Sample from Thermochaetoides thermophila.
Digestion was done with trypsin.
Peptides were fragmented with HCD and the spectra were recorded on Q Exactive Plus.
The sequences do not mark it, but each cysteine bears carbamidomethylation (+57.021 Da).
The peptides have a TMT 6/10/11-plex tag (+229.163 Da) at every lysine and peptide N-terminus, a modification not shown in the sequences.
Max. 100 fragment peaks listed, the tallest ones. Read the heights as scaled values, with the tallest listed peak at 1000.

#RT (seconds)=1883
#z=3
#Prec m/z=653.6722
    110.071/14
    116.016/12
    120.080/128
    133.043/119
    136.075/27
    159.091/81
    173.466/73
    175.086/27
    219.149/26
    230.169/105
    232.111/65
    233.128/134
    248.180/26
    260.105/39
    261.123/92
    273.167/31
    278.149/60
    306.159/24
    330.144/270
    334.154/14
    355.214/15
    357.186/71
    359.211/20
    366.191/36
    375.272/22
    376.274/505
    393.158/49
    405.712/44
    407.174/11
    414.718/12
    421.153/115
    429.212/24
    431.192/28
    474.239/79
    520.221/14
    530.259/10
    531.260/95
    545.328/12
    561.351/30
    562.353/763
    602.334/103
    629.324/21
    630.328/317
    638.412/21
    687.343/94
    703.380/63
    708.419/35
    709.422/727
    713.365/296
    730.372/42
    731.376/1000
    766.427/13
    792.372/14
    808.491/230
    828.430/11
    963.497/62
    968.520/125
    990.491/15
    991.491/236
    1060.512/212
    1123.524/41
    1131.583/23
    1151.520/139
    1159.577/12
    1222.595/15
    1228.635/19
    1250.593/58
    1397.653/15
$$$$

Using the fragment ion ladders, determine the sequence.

Precursor: m/z 653.6722; charge: 3+; neutral mass: 1957.995 Da.

y series from the C-terminal end, starting value H2O + H+ (19.018):
y1 376.274: +357.256 = K(+229.16)
y2 562.353: +186.079 = W
y3 709.422: +147.069 = F
y4 808.491: +99.069 = V
y5 968.520: +160.029 = C(+57.02)
y6 1131.583: +163.063 = Y
y7 1228.635: +97.052 = P
How far from the last y ion to MH+? 730.37 = a gap that this step does not resolve

Here is the b series, read from the N-terminus and starting from a proton (1.007):
b1 359.211: +358.204 = E with the terminal +229.16
b2 474.239: +115.028 = D
b3 531.260: +57.021 = G
b4 630.328: +99.068 = V
b5 731.376: +101.048 = T
b6 828.430: +97.054 = P
b7 991.491: +163.061 = Y
b8 1151.520: +160.029 = C(+57.02)
b9 1250.593: +99.073 = V
b10 1397.653: +147.060 = F
Step from the final b ion to the whole peptide (MH+ - H2O): 543.34 = perhaps K(+229.16) + W (order unknown)

matched_peptide = EDGVTPYCVFWK; calculated_mass = 1958.001 Da.

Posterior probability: 99%
Fragment annotation: immonium F 120.080, immonium C(cam) 133.043, immonium Y 136.075, immonium W 159.091, intact tag 230.169, internal CV-28 232.111, internal PY-28 233.128, internal CV 260.105, internal PY 261.123, y2-17^2 273.167, internal FW-28 306.159, internal FW 334.154, y3^2 355.214, b1 359.211, y1 376.274, internal CVF 407.174, internal PYC 421.153, b2 474.239, internal PYCV 520.221, b3 531.260, y2-17 545.328, y2 562.353, a4 602.334, b4 630.328, a5 703.380, y3 709.422, b5-18 713.365, b5 731.376, y4 808.491, b6 828.430, a7 963.497, y5 968.520, b7 991.491, a8 1123.524, y6 1131.583, b8 1151.520, a9 1222.595, y7 1228.635, b9 1250.593, b10 1397.653